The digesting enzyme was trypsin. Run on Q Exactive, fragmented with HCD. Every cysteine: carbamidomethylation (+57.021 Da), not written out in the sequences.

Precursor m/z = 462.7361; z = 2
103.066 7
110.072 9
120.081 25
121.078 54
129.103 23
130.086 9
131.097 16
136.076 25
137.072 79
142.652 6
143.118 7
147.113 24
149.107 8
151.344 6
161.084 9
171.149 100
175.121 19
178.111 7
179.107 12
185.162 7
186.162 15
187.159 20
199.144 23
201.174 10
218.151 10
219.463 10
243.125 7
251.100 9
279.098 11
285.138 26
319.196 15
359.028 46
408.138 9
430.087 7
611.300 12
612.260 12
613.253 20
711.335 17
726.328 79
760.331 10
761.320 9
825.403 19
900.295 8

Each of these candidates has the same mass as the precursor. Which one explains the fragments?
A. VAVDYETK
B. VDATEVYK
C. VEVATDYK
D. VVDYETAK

Best fit: D
b and y ion matches: 2 for A, 2 for B, 2 for C and 7 for D.

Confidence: 0.99
Interpreted peaks:
- 129.10: y1-18
- 130.09: y1-17
- 136.08: imm Y
- 147.11: y1
- 171.15: a2
- 199.14: b2
- 218.15: y2
- 319.20: y3
- 408.14: int. DYE
- 611.30: y5
- 726.33: y6
- 825.40: y7